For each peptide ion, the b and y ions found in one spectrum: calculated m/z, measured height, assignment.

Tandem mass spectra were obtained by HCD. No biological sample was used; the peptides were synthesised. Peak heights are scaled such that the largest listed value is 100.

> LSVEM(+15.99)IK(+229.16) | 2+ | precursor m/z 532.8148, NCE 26
201.12   19 b2
300.19   5 b3
376.28   100 y1
383.22   35 y4++
429.23   14 b4
432.76   48 y5++
476.27   21 y6++
489.36   59 y2
576.27   14 b5
636.40   51 y3
689.35   7 b6
765.44   37 y4
864.51   6 y5
951.54   3 y6

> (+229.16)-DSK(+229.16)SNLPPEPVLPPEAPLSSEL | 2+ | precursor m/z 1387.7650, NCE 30
345.20   2 b1
645.35   16 y6
716.38   6 y7
789.49   2 b3
811.96   7 b11++
868.50   23 b12++
876.52   1 b4
917.03   3 b13++
942.48   5 y9
990.56   7 b5
1030.08   5 b15++
1039.53   100 y10
1065.60   7 b16++
1103.65   39 b6
1152.61   8 y11
1170.66   2 b18++
1200.70   3 b7
1214.18   1 b19++
1322.22   2 b21++
1348.74   6 y13
1426.79   13 b9
1622.92   7 b11
1671.88   6 y16
1736.00   29 b12

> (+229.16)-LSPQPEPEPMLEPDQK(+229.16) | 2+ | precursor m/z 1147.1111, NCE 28
343.25   30 b1
376.28   26 y1
430.29   69 b2
504.33   96 y2
527.34   3 b3
655.40   84 b4
706.87   7 y10++
716.41   100 y4
819.92   22 y12++
845.46   15 y5
881.49   63 b6
932.47   36 y14++
958.54   10 y6
975.99   29 y15++
1107.59   32 b8
1186.63   40 y8
1335.68   6 b10
1412.73   46 y10
1448.77   4 b11
1577.81   25 b12
1638.82   25 y12
1789.89   12 b14
1863.94   5 y14

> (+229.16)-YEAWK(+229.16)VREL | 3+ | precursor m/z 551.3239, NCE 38
132.10   8 y1
393.23   15 b1
516.31   8 y4
522.28   31 b2
565.85   31 y7++
568.83   100 b5++
593.31   31 b3
618.36   31 b6++
630.37   15 y8++

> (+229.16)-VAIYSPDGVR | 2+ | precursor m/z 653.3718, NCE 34
175.12   30 y1
329.24   33 b1
331.21   100 y3
400.28   26 b2
513.36   30 b3
543.29   6 y5
630.32   7 y6
676.42   26 b4
763.46   28 b5
793.38   16 y7
906.47   12 y8
975.53   42 b7
977.51   38 y9
1032.56   12 b8
1131.62   7 b9

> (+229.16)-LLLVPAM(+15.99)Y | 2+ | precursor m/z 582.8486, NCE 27
182.08   2 y1
329.12   15 y2
343.25   1 b1
400.15   2 y3
456.34   3 b2
497.21   35 y4
569.42   21 b3
596.27   1 y5
668.49   100 b4
836.58   22 b6
983.62   3 b7

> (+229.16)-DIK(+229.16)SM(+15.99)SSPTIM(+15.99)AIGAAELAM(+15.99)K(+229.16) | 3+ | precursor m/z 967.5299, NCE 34
345.20   86 b1
376.28   100 y1
408.27   7 b3++
451.79   7 b4++
458.28   13 b2
523.31   22 y2
525.31   7 b5++
568.82   8 b6++
594.35   27 y3
612.34   32 b7++
707.43   14 y4
711.39   50 b9++
767.93   31 b10++
836.47   12 y5
841.45   26 b11++
876.97   12 b12++
907.51   20 y6
933.51   10 b13++
978.55   7 y7
1035.57   22 y8
1148.65   5 y9
1223.67   5 b7

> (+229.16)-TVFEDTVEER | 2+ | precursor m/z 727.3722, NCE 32
175.12   62 y1
304.16   92 y2
331.22   41 b1
430.29   32 b2
433.20   5 y3
532.27   5 y4
577.35   19 b3
633.32   100 y5
706.40   25 b4
748.35   20 y6
821.42   98 b5
877.39   12 y7
922.47   44 b6
1021.54   26 b7
1024.46   37 y8
1123.53   34 y9
1150.58   52 b8
1279.63   24 b9

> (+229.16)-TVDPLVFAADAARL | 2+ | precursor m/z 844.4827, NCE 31
288.20   1 y2
331.22   13 b1
430.28   43 y4
545.30   100 y5
572.33   2 y11++
616.34   2 y6
642.37   1 b4
687.38   2 y7
755.45   6 b5
778.94   9 b13++
834.45   6 y8
854.52   11 b6
933.52   2 y9
1001.59   3 b7
1072.62   2 b8
1143.65   61 y11
1258.68   16 y12
1357.75   5 y13

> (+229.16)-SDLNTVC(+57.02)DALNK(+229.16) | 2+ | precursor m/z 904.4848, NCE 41
317.20   15 b1
376.28   49 y1
432.23   100 b2
490.32   25 y2
545.31   25 b3
603.40   12 y3
659.36   43 b4
674.44   24 y4
760.40   30 b5
789.47   6 y5
859.47   12 b6
949.50   11 y6
1019.50   4 b7
1048.57   4 y7
1134.53   23 b8
1149.61   3 y8
1205.57   9 b9
1263.66   3 y9
1318.65   2 b10
1376.74   2 y10

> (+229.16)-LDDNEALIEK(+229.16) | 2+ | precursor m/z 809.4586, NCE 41
343.25   35 b1
376.28   66 y1
458.28   61 b2
505.32   49 y2
573.31   100 b3
618.40   34 y3
687.35   35 b4
731.49   17 y4
802.52   15 y5
816.39   84 b5
887.43   84 b6
931.57   4 y6
1000.51   39 b7
1045.61   7 y7
1113.60   9 b8
1160.64   3 y8
1242.64   4 b9
1275.66   2 y9

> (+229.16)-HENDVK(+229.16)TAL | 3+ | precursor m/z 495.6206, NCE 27
132.10   5 y1
203.14   4 y2
305.66   6 b3++
363.17   42 b4++
412.71   10 b5++
495.30   100 y7++
591.34   37 b6++
641.86   5 b7++
661.44   16 y4
677.38   7 b8++
725.34   9 b4

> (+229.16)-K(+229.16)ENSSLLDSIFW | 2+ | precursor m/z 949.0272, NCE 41
205.10   15 y1
352.17   9 y2
559.33   45 b6++
587.43   8 b1
615.88   18 b7++
673.39   100 b8++
716.47   6 b2
716.91   18 b9++
830.51   6 b3
917.55   6 b4
1004.58   13 b5
1117.66   9 b6
1230.75   4 b7
1345.77   16 b8
1432.80   4 b9